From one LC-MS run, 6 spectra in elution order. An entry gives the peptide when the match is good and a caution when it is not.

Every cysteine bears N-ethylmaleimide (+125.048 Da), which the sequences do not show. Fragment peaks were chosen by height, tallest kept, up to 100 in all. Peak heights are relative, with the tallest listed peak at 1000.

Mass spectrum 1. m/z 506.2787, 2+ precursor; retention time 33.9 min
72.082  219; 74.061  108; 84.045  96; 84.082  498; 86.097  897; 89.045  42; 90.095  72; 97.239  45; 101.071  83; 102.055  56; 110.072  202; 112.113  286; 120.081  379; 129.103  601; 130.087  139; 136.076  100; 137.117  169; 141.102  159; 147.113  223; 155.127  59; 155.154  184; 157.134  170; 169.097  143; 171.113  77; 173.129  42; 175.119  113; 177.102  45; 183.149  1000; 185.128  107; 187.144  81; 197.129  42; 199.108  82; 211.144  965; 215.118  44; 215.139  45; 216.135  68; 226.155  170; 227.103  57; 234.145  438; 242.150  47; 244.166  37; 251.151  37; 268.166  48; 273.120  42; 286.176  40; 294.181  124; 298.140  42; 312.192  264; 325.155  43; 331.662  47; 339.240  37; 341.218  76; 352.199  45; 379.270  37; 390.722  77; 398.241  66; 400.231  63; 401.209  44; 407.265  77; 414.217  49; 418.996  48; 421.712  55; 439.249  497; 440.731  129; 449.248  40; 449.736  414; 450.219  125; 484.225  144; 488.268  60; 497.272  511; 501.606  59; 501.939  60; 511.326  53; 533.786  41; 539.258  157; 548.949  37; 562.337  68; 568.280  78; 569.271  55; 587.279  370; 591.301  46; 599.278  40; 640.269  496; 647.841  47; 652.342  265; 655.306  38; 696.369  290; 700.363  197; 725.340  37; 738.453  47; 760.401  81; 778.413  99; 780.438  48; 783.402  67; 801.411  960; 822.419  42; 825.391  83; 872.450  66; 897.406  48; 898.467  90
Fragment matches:
ion	m/z
y1	147.113
y2	234.145
y4	450.219
y5	587.279
y6	700.363
y7	801.411
y7++	401.209
y8	872.450
b2	211.144
b3	312.192
b5	562.337
b7	778.413
y1-H2O	129.103
y1-NH3	130.087
y2-H2O	216.135
y5-H2O	569.271
y7-H2O	783.402
b3-H2O	294.181
b4-H2O	407.265
b7-H2O	760.401
a1	112.113
a2	183.149
p-H2O++	497.272
int TL-CO	187.144
int TL-H2O	197.129
int TL	215.139
int LH	251.151
int ATL-H2O	268.166
int ATL	286.176
int TLH	352.199
Imm-T	74.061
Imm-E-H2O	84.045
Imm-K-NH3	84.082
Imm-L/I	86.097
Imm-E	102.055
Imm-H	110.072
Best hit: (+26)-IATLHSESK - 50%

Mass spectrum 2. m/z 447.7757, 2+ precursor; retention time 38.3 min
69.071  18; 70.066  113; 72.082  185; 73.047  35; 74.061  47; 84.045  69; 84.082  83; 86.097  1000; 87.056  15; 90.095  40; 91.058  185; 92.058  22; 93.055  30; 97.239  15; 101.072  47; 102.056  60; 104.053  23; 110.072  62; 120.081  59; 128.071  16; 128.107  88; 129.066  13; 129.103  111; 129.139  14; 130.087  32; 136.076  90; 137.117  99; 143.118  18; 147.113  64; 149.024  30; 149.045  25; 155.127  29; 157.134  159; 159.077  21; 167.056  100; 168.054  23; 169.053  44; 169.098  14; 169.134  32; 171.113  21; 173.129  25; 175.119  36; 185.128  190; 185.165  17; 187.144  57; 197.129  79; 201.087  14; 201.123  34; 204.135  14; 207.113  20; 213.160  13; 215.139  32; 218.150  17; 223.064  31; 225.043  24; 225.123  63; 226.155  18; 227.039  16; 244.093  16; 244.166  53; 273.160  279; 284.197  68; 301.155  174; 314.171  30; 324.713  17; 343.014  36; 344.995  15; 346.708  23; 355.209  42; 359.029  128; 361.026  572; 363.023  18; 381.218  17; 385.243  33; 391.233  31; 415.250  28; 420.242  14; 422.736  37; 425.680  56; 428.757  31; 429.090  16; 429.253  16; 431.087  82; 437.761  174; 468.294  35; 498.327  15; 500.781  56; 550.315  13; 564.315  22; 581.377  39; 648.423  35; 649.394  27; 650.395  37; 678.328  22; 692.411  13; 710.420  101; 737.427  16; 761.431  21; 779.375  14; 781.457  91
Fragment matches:
ion	m/z
y1	147.113
y2	218.150
y3	355.209
y4	468.294
y5	581.377
y6	710.420
y7	781.457
y7++	391.233
b2	185.128
b3	314.171
y1-H2O	129.103
y1-NH3	130.087
y2-NH3	201.123
a2	157.134
Imm-K-NH3	84.082
Imm-L/I	86.097
Imm-H	110.072
Best hit: IAQ(deam)LLHAK - 95%
Modified residues: deamidation on Q3; Theoretical neutral mass: 893.5335 Da; Error: +3.8 ppm; Order not shown by the fragments: none

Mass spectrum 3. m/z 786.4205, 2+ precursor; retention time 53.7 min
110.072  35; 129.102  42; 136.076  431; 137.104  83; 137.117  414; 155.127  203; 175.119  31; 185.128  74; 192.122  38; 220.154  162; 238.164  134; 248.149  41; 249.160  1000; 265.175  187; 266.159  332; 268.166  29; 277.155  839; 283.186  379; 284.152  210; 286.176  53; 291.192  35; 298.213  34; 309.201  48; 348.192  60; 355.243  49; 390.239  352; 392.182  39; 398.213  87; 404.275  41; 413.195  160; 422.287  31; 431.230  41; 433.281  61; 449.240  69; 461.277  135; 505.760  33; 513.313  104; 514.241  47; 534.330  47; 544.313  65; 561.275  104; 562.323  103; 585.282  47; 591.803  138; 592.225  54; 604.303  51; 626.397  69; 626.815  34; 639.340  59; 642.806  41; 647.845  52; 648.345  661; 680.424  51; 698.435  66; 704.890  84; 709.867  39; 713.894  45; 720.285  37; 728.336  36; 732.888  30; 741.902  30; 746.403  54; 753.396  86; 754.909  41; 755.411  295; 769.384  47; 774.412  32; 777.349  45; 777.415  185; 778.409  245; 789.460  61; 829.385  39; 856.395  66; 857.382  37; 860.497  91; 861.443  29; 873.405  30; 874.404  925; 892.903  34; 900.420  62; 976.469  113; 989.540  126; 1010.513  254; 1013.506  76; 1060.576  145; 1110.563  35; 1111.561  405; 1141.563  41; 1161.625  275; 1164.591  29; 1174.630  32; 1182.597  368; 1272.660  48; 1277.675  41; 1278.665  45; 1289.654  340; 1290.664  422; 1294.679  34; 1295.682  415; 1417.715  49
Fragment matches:
ion	m/z
y1	155.127
y2	283.186
y3	398.213
y4	561.275
y6	777.349
y7	874.404
y8	1010.513
y8++	505.760
y9	1111.561
y10	1182.597
y10++	591.803
y11	1295.682
y11++	648.345
y12++	704.890
b2	277.155
b3	390.239
b4	461.277
b5	562.323
b6	698.435
b10	1174.630
b11	1289.654
b12	1417.715
y1-H2O	137.117
y2-H2O	265.175
y2-NH3	266.159
y7-H2O	856.395
y7-NH3	857.382
y10-H2O	1164.591
y11-H2O	1277.675
y11-NH3	1278.665
y11-H2O++	639.340
b5-H2O	544.313
b6-H2O	680.424
a2	249.160
a4	433.281
a5	534.330
p-H2O++	777.415
int LA	185.128
int TK(+8)-H2O	220.154
int TK(+8)	238.164
int LAT-H2O	268.166
int LAT	286.176
int ATK(+8)-H2O	291.192
int ILA	298.213
int ATK(+8)	309.201
int LATK(+8)	422.287
int PSEYD	592.225
int PSEYDQ	720.285
Imm-Y	136.076
b11 iso1	1290.664
Best hit: YILATK(+8)PSEYDQK(+8) - 99%
Modified residues: a heavy SILAC label on K6 and a heavy SILAC label on K13; Theoretical neutral mass: 1570.8214 Da; Error: +3.2 ppm; Organism: Drosophila melanogaster; Order not shown by the fragments: S8-E9

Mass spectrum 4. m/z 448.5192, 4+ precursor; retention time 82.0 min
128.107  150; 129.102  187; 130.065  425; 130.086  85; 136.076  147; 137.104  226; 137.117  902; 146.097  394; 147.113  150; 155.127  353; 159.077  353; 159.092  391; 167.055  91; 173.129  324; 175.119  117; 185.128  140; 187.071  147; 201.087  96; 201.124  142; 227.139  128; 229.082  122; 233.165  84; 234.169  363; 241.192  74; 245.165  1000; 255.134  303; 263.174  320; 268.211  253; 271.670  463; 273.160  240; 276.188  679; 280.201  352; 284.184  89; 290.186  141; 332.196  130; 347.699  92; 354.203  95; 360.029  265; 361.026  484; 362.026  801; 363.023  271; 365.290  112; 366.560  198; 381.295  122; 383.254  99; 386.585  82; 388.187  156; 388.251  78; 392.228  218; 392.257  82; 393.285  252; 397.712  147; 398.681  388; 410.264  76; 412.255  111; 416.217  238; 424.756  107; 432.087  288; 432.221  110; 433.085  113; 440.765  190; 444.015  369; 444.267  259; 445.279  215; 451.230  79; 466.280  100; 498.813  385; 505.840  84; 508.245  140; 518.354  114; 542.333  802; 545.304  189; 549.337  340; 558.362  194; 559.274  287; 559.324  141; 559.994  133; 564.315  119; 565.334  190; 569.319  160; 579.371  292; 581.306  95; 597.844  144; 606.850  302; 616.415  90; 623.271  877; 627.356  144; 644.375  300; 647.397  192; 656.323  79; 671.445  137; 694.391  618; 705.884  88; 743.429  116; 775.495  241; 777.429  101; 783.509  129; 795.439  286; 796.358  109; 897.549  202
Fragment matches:
ion	m/z
y1	155.127
y2	268.211
y3	381.295
y4	518.354
y5	647.397
y6	783.509
y6++	392.257
y7	897.549
y8++	498.813
y9++	549.337
y9+++	366.560
y10++	606.850
y13+++	559.994
b2	280.201
b3	393.285
b4	579.371
b4++	290.186
b5	694.391
b5++	347.699
b6	795.439
b11++	705.884
y1-H2O	137.117
y6-H2O++	383.254
y7-NH3++	440.765
y10-H2O++	597.844
b2-NH3	263.174
b6-H2O	777.429
b9-NH3++	564.315
a3	365.290
p-H2O++++	444.015
int R(+10)IW	466.280
int R(+10)IWD	581.306
Imm-W	159.092
p-H2O++++ iso1	444.267
Best hit: IR(+10)IWDTVNK(+8)EHLLK(+8) - 99%
Modified residues: a heavy SILAC label on R2, a heavy SILAC label on K9 and a heavy SILAC label on K14; Theoretical neutral mass: 1790.0413 Da; Error: +3.6 ppm; Order not shown by the fragments: none

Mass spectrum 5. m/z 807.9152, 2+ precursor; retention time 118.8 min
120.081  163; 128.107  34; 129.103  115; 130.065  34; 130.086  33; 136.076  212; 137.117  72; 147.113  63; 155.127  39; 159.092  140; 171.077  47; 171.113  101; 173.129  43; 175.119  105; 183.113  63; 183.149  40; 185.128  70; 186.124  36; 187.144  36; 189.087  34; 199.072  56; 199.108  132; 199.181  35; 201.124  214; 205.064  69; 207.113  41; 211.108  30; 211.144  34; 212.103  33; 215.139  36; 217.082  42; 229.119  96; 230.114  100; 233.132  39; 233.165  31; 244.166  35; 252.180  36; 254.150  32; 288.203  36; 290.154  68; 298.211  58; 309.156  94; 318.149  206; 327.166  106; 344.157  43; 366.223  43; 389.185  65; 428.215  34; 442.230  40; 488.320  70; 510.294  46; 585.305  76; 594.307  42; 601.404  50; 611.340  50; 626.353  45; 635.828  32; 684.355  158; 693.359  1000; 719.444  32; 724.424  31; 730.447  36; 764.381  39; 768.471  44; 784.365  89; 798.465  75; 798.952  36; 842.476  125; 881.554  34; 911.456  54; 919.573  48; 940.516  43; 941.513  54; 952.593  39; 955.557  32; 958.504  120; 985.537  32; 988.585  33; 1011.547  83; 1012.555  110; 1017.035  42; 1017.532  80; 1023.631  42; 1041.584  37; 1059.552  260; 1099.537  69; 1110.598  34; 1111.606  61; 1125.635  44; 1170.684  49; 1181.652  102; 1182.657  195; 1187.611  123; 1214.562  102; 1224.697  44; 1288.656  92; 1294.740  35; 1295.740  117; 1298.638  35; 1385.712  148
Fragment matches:
ion	m/z
y1	175.119
y2	288.203
y4	488.320
y5	601.404
y6	730.447
y7	958.504
y8	1059.552
y9	1187.611
y9++	594.307
y10	1288.656
y11	1385.712
y11++	693.359
b2	229.119
y9-H2O++	585.305
y10-H2O++	635.828
y11-H2O++	684.355
b2-H2O	211.108
a2	201.124
int PTQ-H2O	309.156
int PTQ	327.166
int PTQT	428.215
Best hit: EVPTQTCELSLLR isolated at M+1 - 99%
Modified residues: only the fixed ones; Theoretical neutral mass: 1612.8131 Da; Organism: Drosophila melanogaster; Order not shown by the fragments: E1-V2, S10-L11

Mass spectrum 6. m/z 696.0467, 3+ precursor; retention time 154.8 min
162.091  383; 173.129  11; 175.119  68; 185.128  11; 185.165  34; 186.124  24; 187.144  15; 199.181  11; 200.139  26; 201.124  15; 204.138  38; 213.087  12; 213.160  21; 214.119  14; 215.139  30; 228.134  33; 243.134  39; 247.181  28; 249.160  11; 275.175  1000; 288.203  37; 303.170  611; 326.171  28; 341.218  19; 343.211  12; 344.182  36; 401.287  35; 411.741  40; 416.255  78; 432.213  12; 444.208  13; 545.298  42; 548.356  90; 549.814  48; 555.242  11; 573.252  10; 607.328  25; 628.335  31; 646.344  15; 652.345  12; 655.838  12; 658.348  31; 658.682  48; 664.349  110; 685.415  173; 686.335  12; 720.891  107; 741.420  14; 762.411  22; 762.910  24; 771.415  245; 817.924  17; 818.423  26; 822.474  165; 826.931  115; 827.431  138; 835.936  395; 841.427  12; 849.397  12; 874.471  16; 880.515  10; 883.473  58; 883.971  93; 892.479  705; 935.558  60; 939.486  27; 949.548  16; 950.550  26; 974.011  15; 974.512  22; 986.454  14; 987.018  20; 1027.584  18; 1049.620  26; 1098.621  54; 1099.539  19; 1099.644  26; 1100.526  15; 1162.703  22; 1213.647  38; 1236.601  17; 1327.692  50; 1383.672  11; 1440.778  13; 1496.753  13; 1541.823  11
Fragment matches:
ion	m/z
y1	175.119
y2	288.203
y3	401.287
y4	548.356
y5	685.415
y5++	343.211
y6	822.474
y6++	411.741
y7	935.558
y8	1098.621
y8++	549.814
y9	1213.647
y9++	607.328
y10	1327.692
y10++	664.349
y11	1440.778
y11++	720.891
y12	1541.823
y12++	771.415
y13++	835.936
y14++	892.479
y15++	974.011
b2	303.170
b3	416.255
b4	545.298
b5	646.344
y10-NH3++	655.838
y12-H2O++	762.411
y13-H2O++	826.931
y13-NH3++	827.431
y14-H2O++	883.473
y14-NH3++	883.971
b5-H2O	628.335
b6-H2O	741.420
a2	275.175
int TL-CO	187.144
int LN-CO	200.139
int TL	215.139
int LN	228.134
int IE	243.134
int IET-H2O	326.171
int IET	344.182
int TLND	444.208
y12-H2O++ iso1	762.910
y15++ iso1	974.512
Best hit: (+26)-IYIETLNDYLHHFILR - 85%
Modified residues: an acetaldehyde adduct on the N-terminus; Theoretical neutral mass: 2085.1047 Da; Error: +6.5 ppm; Organism: Drosophila melanogaster; Order not shown by the fragments: none

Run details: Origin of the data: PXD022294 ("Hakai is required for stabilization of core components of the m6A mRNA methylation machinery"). Organism(s): Drosophila melanogaster. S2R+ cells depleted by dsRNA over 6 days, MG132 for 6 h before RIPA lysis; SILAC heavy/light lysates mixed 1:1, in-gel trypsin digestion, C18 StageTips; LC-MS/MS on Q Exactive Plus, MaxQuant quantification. Experimental condition: strain: S2R+; material: cells; silac mix: Hakai knockdown (heavy) vs lacZ control knockdown (light), forward. The protein sample was treated with trypsin for digestion. Peptides were fragmented with HCD and the spectra were recorded on Q Exactive Plus.